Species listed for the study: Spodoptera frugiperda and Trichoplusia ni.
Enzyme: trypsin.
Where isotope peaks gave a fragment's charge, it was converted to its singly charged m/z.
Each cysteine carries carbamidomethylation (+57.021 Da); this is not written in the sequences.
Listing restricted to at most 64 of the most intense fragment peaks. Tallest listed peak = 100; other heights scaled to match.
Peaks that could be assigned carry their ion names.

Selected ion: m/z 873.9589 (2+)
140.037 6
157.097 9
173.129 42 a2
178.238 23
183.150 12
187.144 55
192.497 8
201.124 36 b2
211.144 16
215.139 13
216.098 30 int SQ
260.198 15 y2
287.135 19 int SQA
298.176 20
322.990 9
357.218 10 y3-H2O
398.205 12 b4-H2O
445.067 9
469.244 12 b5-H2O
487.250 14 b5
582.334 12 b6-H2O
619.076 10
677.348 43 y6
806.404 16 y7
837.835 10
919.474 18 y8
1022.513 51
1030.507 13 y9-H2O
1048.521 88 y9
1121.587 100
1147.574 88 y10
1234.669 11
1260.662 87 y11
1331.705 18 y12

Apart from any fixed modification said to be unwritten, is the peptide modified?
No, nothing to report.

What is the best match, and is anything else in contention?
SISQALVELETNSDLK
Posterior probability: 99%

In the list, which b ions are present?
b2 and b5.

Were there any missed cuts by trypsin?
It has none.

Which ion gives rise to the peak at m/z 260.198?
The signal at m/z 260.198 corresponds to y2, namely the last 2 residues (LK), charge 1+.